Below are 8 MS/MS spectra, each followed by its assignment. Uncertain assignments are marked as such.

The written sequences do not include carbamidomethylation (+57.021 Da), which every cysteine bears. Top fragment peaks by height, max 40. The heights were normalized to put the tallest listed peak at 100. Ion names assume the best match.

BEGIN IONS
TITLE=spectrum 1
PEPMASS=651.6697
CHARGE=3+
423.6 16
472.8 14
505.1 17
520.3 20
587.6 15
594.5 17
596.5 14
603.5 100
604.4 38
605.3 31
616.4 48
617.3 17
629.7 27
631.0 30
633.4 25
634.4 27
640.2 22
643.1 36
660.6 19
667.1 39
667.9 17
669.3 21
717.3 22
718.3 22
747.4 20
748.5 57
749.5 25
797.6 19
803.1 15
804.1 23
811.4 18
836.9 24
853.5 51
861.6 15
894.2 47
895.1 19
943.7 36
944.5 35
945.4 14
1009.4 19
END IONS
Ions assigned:
616.4  y4
894.2  y6 +DY
1009.4  y7 +D
603.5  y9 2+ +PV
748.5  b7
423.6  b8 2+ +P
472.8  b9 2+ +V
587.6  b11 2+ +DD
669.3  b12 2+ +Y
749.5  b7 iso1
895.1  y6 iso1
Peptide: TGLIHLLPVDDYFM[Oxidation]FR
Certainty: 90%

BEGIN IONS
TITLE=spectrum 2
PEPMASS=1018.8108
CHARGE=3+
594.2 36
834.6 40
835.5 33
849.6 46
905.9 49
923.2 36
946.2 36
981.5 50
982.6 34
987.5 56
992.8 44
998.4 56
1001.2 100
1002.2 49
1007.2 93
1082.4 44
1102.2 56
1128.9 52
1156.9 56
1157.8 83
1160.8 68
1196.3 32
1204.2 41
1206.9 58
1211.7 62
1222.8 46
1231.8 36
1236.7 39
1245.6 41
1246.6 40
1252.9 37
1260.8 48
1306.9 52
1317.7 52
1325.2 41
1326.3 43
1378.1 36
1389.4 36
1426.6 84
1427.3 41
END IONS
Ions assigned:
834.6  y8
981.5  y9 +F
1245.6  y11 +YT
594.2  b5
1160.8  b20 2+
1326.3  b23 2+ +TTE
1082.4  y10 or y19 2+
1426.6  y25 2+ or b25 2+
982.6  y9 iso1
1246.6  y11 iso1
Peptide: TTNNYPNSENDFADLLYTFVTTEVTGK
Certainty: 60%

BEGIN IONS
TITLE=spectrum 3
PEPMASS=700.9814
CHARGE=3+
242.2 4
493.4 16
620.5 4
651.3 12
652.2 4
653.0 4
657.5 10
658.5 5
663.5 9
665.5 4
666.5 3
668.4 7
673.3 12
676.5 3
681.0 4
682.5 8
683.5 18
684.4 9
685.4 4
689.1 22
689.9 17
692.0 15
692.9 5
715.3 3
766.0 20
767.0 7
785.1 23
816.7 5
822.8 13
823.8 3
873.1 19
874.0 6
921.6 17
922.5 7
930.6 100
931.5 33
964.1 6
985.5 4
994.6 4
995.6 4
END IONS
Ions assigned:
692.0  y5
493.4  y7 2+ +HR
715.3  y11 2+
766.0  y12 2+ +T
822.8  y13 2+ +L
873.1  y14 2+ +T
930.6  y15 2+ +D
994.6  y16 2+ +Q
663.5  y16 3+
242.2  b2 +LQ
964.1  b16 2+
921.6  y15-H2O 2+
692.9  y5 iso1
Peptide: LQDTLTEAEDHRQNCDR
Certainty: 99%

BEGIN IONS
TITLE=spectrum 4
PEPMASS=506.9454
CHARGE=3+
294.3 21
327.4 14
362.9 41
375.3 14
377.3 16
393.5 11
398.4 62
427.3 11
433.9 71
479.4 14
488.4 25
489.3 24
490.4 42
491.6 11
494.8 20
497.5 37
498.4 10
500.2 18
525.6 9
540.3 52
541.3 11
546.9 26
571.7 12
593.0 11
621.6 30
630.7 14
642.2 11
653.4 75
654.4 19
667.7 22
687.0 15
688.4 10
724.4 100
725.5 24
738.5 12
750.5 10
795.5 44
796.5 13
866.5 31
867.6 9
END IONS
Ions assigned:
377.3  y3 +VMK
540.3  y4 +Y
546.9  y10 2+
427.3  b4
362.9  b7 2+ +PEA
490.4  b10 2+ +AAI
621.6  b12 2+ +YV
687.0  b13 2+ +M
327.4  y5 2+ or b6 2+
398.4  y7 2+ or b8 2+
433.9  y8 2+ or b9 2+
653.4  y5 or b6
724.4  y6 or b7
795.5  y7 or b8
866.5  y8 or b9
541.3  y4 iso1
Peptide: LALEPEAAAIYVMK
Certainty: 99%

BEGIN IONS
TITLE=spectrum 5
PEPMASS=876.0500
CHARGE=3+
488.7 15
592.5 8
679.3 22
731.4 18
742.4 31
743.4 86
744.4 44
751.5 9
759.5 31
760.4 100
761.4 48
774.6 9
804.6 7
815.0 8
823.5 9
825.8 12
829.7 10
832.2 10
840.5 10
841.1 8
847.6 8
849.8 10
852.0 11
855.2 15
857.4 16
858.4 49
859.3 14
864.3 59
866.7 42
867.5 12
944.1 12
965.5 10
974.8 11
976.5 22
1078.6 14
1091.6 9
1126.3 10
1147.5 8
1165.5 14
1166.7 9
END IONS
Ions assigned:
592.5  y5
679.3  y6 +S
976.5  y9 +PSL
1091.6  y10 +D
731.4  y14 2+
1078.6  b9
1165.5  b10 +S
825.8  b15 2+
974.8  b18 2+ +PSL
1147.5  b10-H2O
759.5  b14-H2O 2+
965.5  b18-H2O 2+
1166.7  b10 iso1
Peptide: QFTQLTEDDSPDGTDPSLSTSNRD
Certainty: 90%

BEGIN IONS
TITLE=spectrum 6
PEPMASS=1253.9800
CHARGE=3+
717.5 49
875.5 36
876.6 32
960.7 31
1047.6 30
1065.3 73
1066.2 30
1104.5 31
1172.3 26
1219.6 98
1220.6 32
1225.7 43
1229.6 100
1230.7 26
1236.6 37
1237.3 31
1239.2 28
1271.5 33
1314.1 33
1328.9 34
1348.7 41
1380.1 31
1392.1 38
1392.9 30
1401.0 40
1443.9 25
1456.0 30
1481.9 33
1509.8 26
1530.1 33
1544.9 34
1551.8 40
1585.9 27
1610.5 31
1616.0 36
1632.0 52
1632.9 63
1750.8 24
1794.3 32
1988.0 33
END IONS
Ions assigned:
717.5  y7
875.5  y9 +SA
1104.5  y11 +TQ
1219.6  y12 +D
1065.3  y20 2+
1314.1  y25 2+
1401.0  y27 2+ +SS
960.7  b8
1047.6  b9 +S
1632.0  b15
1271.5  b23 2+
1328.9  b24 2+ +D
1220.6  y12 iso1
Peptide: AYQDIQQLSSIGDLVQLIQDLAQDTQSAGGLDLSR
Certainty: 60%

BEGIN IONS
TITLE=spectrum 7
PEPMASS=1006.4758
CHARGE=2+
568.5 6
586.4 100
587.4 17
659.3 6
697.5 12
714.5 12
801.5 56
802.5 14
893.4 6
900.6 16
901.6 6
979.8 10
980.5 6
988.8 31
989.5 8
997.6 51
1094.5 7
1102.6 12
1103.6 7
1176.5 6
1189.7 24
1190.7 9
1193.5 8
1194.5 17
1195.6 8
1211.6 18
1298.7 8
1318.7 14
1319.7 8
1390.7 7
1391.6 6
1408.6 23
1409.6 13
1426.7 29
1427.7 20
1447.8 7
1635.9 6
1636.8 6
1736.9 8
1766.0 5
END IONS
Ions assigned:
586.4  y5
714.5  y6 +Q
801.5  y7 +S
900.6  y8 +V
1102.6  y10 +SD
1189.7  y11 +S
1318.7  y12 +E
1447.8  y13 +E
1635.9  y15 +ST
1736.9  y16 +T
1211.6  b11
1298.7  b12 +S
1426.7  b13 +Q
1636.8  b15 +PL
568.5  y5-H2O
697.5  y6-NH3
893.4  b8-NH3
980.5  b9-NH3
1094.5  b10-H2O
1193.5  b11-H2O
1194.5  b11-NH3
1408.6  b13-H2O
997.6  precursor-H2O 2+
587.4  y5 iso1
802.5  y7 iso1
901.6  y8 iso1
1103.6  y10 iso1
1190.7  y11 iso1
1195.6  b11-NH3 iso1
1319.7  y12 iso1
1427.7  b13 iso1
Peptide: QFTSTEESSDVSQPLQTK
Certainty: 99%

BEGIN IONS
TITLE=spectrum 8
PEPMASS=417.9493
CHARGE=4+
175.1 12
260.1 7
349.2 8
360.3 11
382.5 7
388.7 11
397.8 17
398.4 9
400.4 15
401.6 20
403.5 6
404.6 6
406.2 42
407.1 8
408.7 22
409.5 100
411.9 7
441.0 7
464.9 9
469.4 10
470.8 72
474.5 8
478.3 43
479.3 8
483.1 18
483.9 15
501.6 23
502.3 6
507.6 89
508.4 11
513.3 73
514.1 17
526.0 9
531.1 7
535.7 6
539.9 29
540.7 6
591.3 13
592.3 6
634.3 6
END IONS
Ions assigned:
175.1  y1 +R
349.2  y3 +SS
478.3  y4 +E
591.3  y5 +I
535.7  y9 2+
470.8  y12 3+ +TTH
513.3  y13 3+ +Q
260.1  b2 +MQ
483.1  b8 2+
539.9  b9 2+ +L
360.3  b9 3+
479.3  y4 iso1
592.3  y5 iso1
Peptide: MQTTHDNHLIESSR
Certainty: 99%

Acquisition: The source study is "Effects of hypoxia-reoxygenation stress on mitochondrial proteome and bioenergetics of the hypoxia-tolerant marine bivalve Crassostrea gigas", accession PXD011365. Sample: Magallana gigas. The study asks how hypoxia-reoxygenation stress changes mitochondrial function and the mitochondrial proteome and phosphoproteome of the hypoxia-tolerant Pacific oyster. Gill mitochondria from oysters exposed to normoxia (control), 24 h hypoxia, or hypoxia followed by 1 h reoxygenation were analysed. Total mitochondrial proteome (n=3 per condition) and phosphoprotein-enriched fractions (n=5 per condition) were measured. Digestion enzyme: trypsin. Expect fragment mass errors of up to 0.5 m/z.